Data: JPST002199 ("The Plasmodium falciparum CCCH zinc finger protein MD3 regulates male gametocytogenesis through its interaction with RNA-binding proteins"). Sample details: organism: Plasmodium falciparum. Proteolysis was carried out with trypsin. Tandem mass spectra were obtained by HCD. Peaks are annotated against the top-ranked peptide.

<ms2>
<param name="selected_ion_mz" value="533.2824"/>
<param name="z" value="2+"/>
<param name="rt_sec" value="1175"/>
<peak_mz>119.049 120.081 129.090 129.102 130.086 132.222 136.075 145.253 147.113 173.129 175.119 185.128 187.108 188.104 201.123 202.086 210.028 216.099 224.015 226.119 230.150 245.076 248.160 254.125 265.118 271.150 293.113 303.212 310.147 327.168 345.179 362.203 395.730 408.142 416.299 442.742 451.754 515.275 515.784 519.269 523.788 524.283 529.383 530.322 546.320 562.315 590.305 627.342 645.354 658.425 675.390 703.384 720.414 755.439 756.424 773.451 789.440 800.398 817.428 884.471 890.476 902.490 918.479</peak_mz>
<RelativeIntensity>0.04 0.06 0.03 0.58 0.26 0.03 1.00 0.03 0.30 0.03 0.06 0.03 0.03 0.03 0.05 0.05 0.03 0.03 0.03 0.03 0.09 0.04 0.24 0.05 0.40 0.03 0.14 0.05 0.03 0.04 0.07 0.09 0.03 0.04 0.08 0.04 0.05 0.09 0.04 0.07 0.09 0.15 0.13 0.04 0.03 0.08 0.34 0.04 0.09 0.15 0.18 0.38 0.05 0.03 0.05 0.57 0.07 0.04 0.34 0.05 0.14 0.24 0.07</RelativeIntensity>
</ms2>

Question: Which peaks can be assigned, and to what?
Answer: y1 +K (147.113) | y2 +R (303.212) | y3 +I (416.299) | y4 +L (529.383) | y5 +E (658.425) | y6 +D (773.451) | y7 +E (902.490) | y7++ (451.754) | b2 +YE (293.113) | b3 +D (408.142) | y1-H2O (129.102) | y1-NH3 (130.086) | y6-H2O (755.439) | y6-NH3 (756.424) | y7-H2O (884.471) | y7-H2O++ (442.742) | a2 (265.118) | precursor-H2O++ (524.283) | internal ED (245.076) | immonium Y (136.075)

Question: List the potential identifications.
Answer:
  YEDELIRK, very high

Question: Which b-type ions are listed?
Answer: b2 and b3.

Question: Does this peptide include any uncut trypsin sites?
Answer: The chain stayed uncut after R7, which makes 1.

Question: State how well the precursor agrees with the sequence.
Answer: The theoretical m/z is 533.2824, which gives an error of 0.0 ppm.

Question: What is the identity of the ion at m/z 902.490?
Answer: That's y7 at m/z 902.490, in other words the last 7 residues (EDELIRK), charge 1+.